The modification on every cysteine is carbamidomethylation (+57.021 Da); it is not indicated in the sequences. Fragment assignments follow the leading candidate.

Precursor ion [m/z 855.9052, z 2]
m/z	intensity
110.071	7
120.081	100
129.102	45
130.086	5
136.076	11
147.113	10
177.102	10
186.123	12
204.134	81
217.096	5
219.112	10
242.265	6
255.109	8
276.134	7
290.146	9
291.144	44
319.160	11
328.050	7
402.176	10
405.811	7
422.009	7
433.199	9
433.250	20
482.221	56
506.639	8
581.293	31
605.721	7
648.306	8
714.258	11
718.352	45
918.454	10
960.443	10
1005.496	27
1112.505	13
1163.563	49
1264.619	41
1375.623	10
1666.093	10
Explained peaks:
mz,ion
147.113,y1 +K
204.134,y2 +G
319.160,y3 +D
482.221,y4 +Y
581.293,y5 +V
718.352,y6 +H
918.454,y8 +SL
1005.496,y9 +S
1163.563,y11 +GT
1264.619,y12 +T
129.102,y1-H2O
130.086,y1-NH3
186.123,y2-H2O
1112.505,b12-H2O
1375.623,b14-NH3
276.134,internal FQ
110.071,immonium H
120.081,immonium F
136.076,immonium Y
Ranked matches:
1. GGGFQTGTSSLHVYDGK	99%
Modified residues: none
Molecular formula: C74H111N21O26
Precursor error: -3.0 ppm
Share of listed intensity explained: 74%
Backbone bonds with an ion: 10 of 16
From protein: Cholinesterase (BCHE, P06276)
Taxon: Homo sapiens
Order not fixed by the main ion series: G1-Q5, G7-T8, S10-L11

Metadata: The sample under study is from Homo sapiens. The method of fragmentation was HCD.